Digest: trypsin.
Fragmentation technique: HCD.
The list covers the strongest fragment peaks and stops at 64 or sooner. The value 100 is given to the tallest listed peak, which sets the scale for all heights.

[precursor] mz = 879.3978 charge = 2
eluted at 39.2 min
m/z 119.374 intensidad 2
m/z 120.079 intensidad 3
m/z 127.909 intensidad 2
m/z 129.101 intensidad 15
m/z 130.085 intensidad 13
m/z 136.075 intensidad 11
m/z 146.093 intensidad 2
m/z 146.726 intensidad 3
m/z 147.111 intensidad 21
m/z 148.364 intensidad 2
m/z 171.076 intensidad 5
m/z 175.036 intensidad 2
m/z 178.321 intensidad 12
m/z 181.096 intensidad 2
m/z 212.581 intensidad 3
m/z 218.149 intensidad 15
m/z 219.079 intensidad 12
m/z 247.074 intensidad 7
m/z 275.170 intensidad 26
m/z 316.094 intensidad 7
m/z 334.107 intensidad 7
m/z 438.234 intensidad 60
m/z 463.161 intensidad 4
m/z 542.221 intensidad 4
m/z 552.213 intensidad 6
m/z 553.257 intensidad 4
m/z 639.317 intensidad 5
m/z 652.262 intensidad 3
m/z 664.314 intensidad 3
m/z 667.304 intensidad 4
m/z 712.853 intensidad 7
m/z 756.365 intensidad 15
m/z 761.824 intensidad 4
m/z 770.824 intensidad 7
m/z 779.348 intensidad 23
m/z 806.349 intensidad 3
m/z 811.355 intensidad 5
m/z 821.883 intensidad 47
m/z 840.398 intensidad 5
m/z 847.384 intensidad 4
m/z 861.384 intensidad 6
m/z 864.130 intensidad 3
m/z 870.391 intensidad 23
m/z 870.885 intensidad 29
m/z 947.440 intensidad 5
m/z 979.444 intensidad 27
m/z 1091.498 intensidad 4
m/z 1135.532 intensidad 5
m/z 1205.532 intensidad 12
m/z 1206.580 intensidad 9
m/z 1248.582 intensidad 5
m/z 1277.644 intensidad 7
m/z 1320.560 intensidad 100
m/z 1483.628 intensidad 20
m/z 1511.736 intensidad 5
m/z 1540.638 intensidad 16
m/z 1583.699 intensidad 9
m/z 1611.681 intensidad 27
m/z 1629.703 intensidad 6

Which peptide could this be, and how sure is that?
DMSFAARPAGSNDYGAK [99%]

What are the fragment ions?
147.111 y1
218.149 y2
275.170 y3
438.234 y4
553.257 y5
667.304 y6
811.355 y8
979.444 y10
1135.532 y11
1206.580 y12
1277.644 y13
639.317 y13²⁺
712.853 y14²⁺
1511.736 y15
756.365 y15²⁺
821.883 y16²⁺
247.074 b2
334.107 b3
552.213 b5
779.348 b7
947.440 b9
1091.498 b11
1205.532 b12
1320.560 b13
1483.628 b14
1540.638 b15
770.824 b15²⁺
1611.681 b16
806.349 b16²⁺
129.101 y1-H2O
130.085 y1-NH3
316.094 b3-H2O
463.161 b4-H2O
652.262 b13-NH3²⁺
761.824 b15-H2O²⁺
219.079 a2
870.391 precursor-H2O²⁺
870.885 precursor-NH3²⁺
542.221 int. PAGSND
120.079 imm F
136.075 imm Y